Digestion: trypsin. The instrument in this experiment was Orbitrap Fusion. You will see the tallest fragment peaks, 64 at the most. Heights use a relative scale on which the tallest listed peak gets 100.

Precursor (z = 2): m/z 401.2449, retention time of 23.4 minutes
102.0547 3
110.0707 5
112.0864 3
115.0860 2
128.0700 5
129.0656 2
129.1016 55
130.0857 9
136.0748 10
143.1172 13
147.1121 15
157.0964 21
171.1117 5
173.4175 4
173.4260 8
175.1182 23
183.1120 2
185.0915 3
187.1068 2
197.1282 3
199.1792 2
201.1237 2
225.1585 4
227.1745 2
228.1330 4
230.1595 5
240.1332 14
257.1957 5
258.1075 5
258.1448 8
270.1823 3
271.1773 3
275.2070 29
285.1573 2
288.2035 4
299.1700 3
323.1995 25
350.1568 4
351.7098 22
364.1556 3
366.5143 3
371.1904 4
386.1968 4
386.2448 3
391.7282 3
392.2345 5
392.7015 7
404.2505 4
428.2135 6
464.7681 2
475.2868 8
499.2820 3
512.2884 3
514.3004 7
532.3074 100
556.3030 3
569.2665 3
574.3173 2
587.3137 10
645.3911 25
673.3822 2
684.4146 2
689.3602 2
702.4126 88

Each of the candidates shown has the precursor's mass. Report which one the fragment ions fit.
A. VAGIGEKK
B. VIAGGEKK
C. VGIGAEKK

Result: C, VGIGAEKK. Looking at matched b and y ions, we get 7 for A, 5 for B and 11 for C.

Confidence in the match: 0.99
Interpreted peaks: 102.0547 Imm-E; 129.0656 internal-GA; 129.1016 a2; 130.0857 y1-NH3; 143.1172 internal-GI-CO; 147.1121 y1; 157.0964 b2; 171.1117 internal-GI; 228.1330 internal-GIG; 257.1957 y2-H2O; 258.1075 internal-GAE; 258.1448 y5-NH3^2; 270.1823 b3; 275.2070 y2; 299.1700 internal-GIGA; 323.1995 y6^2; 351.7098 y7^2; 371.1904 internal-IGAE; 392.2345 p-H2O^2; 404.2505 y3; 475.2868 y4; 514.3004 y5-H2O; 532.3074 y5; 645.3911 y6; 702.4126 y7